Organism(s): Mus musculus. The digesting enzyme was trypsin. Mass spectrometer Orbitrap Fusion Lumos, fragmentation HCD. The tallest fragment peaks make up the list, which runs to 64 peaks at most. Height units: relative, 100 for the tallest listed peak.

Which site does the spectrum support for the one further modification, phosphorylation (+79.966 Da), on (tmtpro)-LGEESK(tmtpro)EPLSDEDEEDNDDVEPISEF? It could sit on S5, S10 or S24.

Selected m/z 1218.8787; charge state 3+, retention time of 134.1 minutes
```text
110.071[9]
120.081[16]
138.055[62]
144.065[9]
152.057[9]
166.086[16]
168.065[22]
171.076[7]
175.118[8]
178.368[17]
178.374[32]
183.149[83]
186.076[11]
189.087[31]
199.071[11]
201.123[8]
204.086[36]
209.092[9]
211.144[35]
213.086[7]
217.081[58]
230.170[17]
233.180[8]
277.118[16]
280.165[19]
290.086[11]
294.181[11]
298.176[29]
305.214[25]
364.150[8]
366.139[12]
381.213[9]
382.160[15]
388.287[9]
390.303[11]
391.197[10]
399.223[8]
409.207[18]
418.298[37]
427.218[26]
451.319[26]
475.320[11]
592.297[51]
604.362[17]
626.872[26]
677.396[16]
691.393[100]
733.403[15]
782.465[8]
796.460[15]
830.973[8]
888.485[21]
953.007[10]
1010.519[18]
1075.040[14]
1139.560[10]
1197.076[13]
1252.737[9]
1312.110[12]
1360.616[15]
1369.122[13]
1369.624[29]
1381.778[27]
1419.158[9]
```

The location is S10: (tmtpro)-LGEESK(tmtpro)EPLS(ph)DEDEEDNDDVEPISEF. The ions b6(2+) at 626.872, b7(2+) at 691.393 and b7 at 1381.778 fit S10 and not S5. There is a fit between y3 at 382.160 and y5 at 592.297 and S10, and none between y3 at 382.160 and y5 at 592.297 and S24.

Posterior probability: 0.99
Annotation:
120.081  imm F
166.086  y1
277.118  y2-H2O
280.165  PIS-H2O internal
298.176  PIS internal
305.214  tag ion
364.150  y3-H2O
382.160  y3
390.303  a1
418.298  b1
427.218  EPIS internal
475.320  b2
592.297  y5
604.362  b3
626.872  b6(2+)
691.393  b7(2+)
733.403  b4
796.460  b9(2+)
830.973  b10-H3PO4(2+)
888.485  b11-H3PO4(2+)
953.007  b12-H3PO4(2+)
1010.519  b13-H3PO4(2+)
1075.040  b14-H3PO4(2+)
1139.560  b15-H3PO4(2+)
1197.076  b16-H3PO4(2+)
1252.737  b6
1369.122  b19-H3PO4(2+)
1369.624  b19-H3PO4(2+) M+1
1381.778  b7